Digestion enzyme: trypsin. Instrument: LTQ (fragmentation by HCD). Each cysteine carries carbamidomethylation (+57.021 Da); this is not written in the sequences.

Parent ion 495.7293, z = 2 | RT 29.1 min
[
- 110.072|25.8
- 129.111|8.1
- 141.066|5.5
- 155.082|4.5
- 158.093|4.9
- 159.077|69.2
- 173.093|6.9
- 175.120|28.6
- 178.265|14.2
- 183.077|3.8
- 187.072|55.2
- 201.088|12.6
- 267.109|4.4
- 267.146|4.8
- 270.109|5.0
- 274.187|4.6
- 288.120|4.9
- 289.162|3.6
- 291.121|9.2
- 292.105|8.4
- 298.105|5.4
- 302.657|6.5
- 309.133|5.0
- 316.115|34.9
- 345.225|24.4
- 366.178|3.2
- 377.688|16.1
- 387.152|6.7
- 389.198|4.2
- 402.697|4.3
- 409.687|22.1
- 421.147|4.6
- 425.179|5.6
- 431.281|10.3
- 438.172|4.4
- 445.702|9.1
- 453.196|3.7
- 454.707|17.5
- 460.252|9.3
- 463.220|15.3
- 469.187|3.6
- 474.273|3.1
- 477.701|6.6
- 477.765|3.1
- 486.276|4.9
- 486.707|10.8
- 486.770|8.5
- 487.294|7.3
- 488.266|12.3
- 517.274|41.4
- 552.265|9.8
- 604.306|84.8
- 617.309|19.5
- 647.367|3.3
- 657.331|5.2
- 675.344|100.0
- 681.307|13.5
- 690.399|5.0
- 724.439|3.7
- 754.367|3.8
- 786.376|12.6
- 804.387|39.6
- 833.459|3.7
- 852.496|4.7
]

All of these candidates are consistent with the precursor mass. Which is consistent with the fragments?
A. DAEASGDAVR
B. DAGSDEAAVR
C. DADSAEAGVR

The answer is A. Series b and y, matched ions: 13 for A, 6 for B and 5 for C.

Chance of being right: 0.99
Assignments: 175.120 = y1; 274.187 = y2; 345.225 = y3; 460.252 = y4; 517.274 = y5; 604.306 = y6; 302.657 = y6++; 675.344 = y7; 804.387 = y8; 402.697 = y8++; 187.072 = b2; 316.115 = b3; 387.152 = b4; 158.093 = y1-NH3; 657.331 = y7-H2O; 786.376 = y8-H2O; 298.105 = b3-H2O; 159.077 = a2; 288.120 = a3; 173.093 = AE-CO internal; 183.077 = AE-H2O internal; 201.088 = AE internal
Likely interfering peptide: GNHEVM(ox)MR (2+, m/z 495.22): 309.133 = b3; 438.172 = b4; 453.196 = y3; 552.265 = y4; 681.307 = y5